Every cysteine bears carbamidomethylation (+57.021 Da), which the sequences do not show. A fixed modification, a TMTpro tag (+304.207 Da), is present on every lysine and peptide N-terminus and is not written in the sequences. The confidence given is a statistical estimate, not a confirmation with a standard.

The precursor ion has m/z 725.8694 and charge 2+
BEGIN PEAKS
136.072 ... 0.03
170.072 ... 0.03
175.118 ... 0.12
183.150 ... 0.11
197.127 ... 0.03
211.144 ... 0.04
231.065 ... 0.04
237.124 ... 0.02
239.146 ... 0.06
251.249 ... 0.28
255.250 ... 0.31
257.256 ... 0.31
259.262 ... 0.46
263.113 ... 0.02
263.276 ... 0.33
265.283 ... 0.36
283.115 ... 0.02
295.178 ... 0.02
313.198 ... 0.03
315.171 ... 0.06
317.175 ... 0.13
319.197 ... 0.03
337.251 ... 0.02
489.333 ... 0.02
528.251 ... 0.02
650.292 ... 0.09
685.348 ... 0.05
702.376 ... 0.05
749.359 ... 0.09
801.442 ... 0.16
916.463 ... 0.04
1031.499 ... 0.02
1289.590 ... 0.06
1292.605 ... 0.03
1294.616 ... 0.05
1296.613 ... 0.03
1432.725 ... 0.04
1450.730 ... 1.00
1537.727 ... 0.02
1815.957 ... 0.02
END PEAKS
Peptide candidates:
- DDDVPLMWR 90%
Modified residues: only the fixed ones | Elemental formula: C58[13C]7H100N14[15N]2O19S | Monoisotopic mass: 1449.7247 Da | Precursor error: -0.3 ppm | Share of listed intensity explained: 35% | Bond coverage: 5 of 8 | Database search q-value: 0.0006 | Observed mass: 1449.724 Da | Order not fixed by the main ion series: P5-W8
Peak annotations: 175.118: y1, 702.376: y5, 801.442: y6, 916.463: y7, 1031.499: y8, 650.292: b3, 749.359: b4, 685.348: y5-17, 1450.730: precursor

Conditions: Species of origin: Cricetulus griseus. The study examines how S-sulfocysteine, a cysteine derivative used in feeds, is taken up and metabolized by antibody-producing CHO-K1 GS cells during a fed-batch process. Cells fed cysteine or S-sulfocysteine were sampled over culture days for metabolomics and TMT-based proteomics. These runs are high-pH fractions of one TMT-multiplexed day-10 proteome sample. Sample details: run type: fraction series; strain: CHO-K1 GS; material: cells; extract: tryptic peptides, high pH reversed-phase fraction; fraction: fraction 2. Digested with trypsin. Acquisition was done on timsTOF Pro.